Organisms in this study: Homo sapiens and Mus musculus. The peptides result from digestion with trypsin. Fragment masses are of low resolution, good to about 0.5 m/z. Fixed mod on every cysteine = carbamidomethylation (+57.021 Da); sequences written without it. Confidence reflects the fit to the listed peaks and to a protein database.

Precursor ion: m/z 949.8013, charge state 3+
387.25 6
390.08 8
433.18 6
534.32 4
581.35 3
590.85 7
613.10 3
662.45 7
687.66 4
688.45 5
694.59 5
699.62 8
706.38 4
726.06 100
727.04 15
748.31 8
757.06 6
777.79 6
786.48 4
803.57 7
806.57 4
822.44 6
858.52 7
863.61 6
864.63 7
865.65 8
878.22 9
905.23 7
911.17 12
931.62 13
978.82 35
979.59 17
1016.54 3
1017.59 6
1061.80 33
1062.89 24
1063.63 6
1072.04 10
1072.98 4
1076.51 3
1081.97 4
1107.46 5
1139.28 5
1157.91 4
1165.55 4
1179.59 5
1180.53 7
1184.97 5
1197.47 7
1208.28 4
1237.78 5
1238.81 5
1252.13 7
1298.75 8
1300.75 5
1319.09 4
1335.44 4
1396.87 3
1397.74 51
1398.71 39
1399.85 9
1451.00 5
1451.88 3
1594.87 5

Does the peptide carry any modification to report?
Yes, the peptide is modified: cyclisation to pyroglutamate on the N-terminus.

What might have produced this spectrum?
[Gln->pyro-Glu]-QFQFTAWPDHGVPEYPTPFLAFLR
Probability: 99%
Lower-ranked matches: none in contention

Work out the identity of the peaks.
- b3, 387.25
- b4, 534.32
- b6-H2O, 688.45
- b12^2, 699.62
- b6, 706.38
- y12^2, 726.06
- y7, 863.61
- y17^2, 978.82
- y9, 1061.80
- y9 iso1, 1062.89
- y18^2, 1072.04
- y19^2, 1107.46
- y20^2, 1157.91
- b11, 1298.75
- b12, 1397.74
- b12 iso1, 1398.71
- y12, 1451.00
- y12 iso1, 1451.88

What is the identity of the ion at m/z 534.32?
The peak at m/z 534.32 comes from b4, that is, the first 4 residues (QFQF), charge 1+.